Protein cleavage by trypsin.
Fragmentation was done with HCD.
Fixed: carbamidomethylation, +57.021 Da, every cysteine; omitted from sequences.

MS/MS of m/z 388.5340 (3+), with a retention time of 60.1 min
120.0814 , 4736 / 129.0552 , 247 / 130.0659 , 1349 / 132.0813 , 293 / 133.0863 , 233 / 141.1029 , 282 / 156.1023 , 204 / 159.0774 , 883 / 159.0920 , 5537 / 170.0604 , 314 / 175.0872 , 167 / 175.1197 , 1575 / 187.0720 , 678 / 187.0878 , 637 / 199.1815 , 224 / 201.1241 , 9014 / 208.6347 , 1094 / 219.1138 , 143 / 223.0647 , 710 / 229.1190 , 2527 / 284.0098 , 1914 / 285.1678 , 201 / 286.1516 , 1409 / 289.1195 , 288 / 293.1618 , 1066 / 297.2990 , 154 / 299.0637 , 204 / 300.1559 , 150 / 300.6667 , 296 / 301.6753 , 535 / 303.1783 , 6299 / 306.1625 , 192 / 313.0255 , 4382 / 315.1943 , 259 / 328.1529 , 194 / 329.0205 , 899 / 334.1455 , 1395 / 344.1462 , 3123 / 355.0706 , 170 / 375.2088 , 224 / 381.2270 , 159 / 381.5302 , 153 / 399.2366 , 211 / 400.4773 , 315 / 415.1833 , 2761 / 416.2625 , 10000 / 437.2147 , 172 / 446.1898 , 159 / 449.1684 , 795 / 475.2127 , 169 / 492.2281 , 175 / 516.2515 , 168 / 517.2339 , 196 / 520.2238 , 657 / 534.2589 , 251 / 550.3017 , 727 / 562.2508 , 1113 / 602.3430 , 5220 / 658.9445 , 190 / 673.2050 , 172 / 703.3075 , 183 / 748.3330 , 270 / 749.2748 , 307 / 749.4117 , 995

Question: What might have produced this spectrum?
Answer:
- DIDAFWLQR | 99%

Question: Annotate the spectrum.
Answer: 416.26 y3, 201.12 a2, 303.18 y2, 159.09 immonium W, 602.34 y4, 120.08 immonium F, 344.15 b3, 415.18 b4, 229.12 b2, 175.12 y1, 286.15 y2-NH3, 562.25 b5, 208.63 y3²⁺, 293.16 y4-NH3²⁺, 749.41 y5, 159.08 DA-CO internal, 187.07 DA internal, 520.22 DAFW internal, 301.68 y4²⁺, 748.33 b6, 534.26 a5, 375.21 y5²⁺, 399.24 y3-NH3, 285.17 y2-H2O, 300.16 IDA internal, 219.11 AF internal

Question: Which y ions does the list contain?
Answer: y1, y2, y3, y4 and y5.

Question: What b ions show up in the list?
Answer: b2, b3, b4, b5 and b6.

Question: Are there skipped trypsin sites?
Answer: Missed cleavages: none.

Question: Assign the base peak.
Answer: m/z: 416.2625 | Ion: y3 | Description: the last 3 residues (LQR), charge 1+